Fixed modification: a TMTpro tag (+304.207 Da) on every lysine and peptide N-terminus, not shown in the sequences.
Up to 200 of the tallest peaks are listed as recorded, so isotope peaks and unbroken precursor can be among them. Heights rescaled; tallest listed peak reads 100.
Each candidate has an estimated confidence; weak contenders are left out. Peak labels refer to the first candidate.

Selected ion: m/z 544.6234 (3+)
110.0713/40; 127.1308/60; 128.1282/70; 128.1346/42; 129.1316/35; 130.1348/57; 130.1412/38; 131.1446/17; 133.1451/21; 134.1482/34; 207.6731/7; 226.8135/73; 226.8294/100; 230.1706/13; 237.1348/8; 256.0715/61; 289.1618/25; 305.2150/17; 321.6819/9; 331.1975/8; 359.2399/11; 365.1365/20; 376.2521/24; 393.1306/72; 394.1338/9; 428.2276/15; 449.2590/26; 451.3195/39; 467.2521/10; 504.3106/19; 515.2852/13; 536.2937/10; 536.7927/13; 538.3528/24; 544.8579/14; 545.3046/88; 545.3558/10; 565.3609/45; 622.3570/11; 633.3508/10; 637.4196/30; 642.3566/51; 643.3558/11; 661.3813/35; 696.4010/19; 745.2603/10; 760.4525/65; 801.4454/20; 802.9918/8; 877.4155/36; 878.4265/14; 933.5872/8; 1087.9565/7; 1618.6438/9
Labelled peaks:
359.2399 y3+
642.3566 y6+
321.6819 y6++
376.2521 b1+
504.3106 b2+
633.3508 b3+
877.4155 b5+
305.2150 whole tag
127.1308 reporter ion
128.1282 reporter ion
128.1346 reporter ion
129.1316 reporter ion
130.1348 reporter ion
130.1412 reporter ion
131.1446 reporter ion
133.1451 reporter ion
134.1482 reporter ion
643.3558 y6+ isotope
878.4265 b5+ isotope
Putative peptide: AQEEDLPADALR
Confidence: 99%
PTMs: only the fixed ones | Chemical formula: C63[13C]7H115N17[15N]2O25 | Calculated mass: 1630.8487 Da | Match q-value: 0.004 | Precursor neutral mass: 1630.848 Da

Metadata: Digested with trypsin. Instrument = Orbitrap Fusion Lumos.